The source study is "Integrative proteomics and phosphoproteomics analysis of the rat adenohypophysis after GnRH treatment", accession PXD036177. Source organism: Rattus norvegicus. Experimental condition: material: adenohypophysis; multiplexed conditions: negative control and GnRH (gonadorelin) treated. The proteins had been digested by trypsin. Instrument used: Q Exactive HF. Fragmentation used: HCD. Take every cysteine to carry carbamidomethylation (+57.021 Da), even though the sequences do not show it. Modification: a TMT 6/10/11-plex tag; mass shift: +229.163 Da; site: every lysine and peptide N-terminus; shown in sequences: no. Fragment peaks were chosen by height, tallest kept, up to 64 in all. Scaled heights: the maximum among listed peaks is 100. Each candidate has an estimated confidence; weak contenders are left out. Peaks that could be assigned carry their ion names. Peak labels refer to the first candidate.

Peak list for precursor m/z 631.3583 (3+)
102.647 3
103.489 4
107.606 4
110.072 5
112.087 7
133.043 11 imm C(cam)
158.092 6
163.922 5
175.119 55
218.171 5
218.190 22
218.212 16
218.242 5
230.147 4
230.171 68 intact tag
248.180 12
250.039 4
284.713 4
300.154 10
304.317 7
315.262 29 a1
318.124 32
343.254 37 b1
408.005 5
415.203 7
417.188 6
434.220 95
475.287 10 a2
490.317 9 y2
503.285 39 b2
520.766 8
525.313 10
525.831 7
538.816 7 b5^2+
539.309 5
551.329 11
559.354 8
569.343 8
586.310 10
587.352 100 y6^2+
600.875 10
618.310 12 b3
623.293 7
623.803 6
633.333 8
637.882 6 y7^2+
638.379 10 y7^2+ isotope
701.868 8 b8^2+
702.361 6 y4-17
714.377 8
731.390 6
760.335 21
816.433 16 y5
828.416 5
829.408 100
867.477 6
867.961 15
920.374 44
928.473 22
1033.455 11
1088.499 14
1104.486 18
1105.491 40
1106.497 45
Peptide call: LCDTKPNDNK (0.98)
Mass error: +4.7 ppm; Intensity explained: 32%; Bond coverage: 6 of 9